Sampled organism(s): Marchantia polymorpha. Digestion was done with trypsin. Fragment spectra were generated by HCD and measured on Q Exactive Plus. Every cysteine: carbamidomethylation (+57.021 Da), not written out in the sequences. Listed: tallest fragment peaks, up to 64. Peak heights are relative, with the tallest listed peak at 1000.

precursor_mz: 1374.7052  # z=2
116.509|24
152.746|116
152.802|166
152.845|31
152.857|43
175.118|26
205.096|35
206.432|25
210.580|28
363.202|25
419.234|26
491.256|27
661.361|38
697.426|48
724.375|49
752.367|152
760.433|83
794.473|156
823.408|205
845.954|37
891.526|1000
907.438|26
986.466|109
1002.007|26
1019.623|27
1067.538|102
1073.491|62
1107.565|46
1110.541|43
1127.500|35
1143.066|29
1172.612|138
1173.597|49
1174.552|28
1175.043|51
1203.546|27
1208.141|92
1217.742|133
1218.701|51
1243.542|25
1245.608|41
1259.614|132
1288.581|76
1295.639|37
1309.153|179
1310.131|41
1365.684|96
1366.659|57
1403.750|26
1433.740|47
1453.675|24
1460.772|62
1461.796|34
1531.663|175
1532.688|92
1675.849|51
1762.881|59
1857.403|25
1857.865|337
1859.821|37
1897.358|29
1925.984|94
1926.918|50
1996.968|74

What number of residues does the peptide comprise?
28 residues.

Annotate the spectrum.
697.426 -> y7 | 794.473 -> y8 +P | 891.526 -> y9 +P | 1019.623 -> y10 +K | 1217.742 -> y12 +PT | 1925.984 -> y20 | 1067.538 -> y22++ +HA | 1172.612 -> y24++ +PL | 1208.141 -> y25++ +A | 205.096 -> b2 +GF | 752.367 -> b7 | 823.408 -> b8 +A | 986.466 -> b9 +Y | 1073.491 -> b10 +S | 1288.581 -> b13 +GSA | 1531.663 -> b16 +GGE | 1857.865 -> b19 +PTK | 1110.541 -> b23++ | 1174.552 -> b24++ +Q | 1259.614 -> b26++ +GL | 1309.153 -> b27++ +V | 724.375 -> a7 | 1365.684 -> precursor-H2O++ | 363.202 -> int. PPPA | 419.234 -> int. APLH | 491.256 -> int. PPPAQ

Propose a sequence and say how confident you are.
GFEAPLHAYSGSAGGEPTKPPPAQGLVL
Confidence in the match: 99%

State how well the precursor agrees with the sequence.
Theoretical m/z 1374.7032; mass error +1.4 ppm.

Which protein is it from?
RRM domain-containing protein (AXG93_2528s1180, A0A176WQD7), residues 404 to 431 (not unique: other genes encoding it, 1).

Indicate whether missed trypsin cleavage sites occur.
There are none.